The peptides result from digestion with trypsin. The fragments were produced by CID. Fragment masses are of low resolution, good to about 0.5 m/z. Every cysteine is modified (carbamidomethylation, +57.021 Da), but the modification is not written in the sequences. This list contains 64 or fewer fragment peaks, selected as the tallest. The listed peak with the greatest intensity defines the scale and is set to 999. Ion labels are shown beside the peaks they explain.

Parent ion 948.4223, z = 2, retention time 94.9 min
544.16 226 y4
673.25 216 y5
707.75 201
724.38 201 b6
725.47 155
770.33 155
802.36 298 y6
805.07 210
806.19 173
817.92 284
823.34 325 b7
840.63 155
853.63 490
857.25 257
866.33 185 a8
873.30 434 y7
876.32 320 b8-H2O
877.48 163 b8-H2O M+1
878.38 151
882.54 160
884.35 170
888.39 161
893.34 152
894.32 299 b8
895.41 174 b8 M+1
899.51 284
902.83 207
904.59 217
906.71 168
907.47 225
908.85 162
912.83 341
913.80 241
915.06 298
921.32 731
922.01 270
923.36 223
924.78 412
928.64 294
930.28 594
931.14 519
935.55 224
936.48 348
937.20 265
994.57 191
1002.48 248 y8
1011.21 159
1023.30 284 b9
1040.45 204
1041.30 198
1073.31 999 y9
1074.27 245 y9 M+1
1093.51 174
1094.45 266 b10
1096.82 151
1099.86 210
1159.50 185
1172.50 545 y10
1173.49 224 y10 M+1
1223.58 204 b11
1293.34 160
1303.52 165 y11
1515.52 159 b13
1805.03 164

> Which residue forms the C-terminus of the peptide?
Lysine, i.e. K.

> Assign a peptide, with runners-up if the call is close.
SYVDQMVAEAEEYFSK
ID confidence: 99%

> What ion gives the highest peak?
The peak at m/z 1073.31 is y9: the last 9 residues (AEAEEYFSK), charge 1+.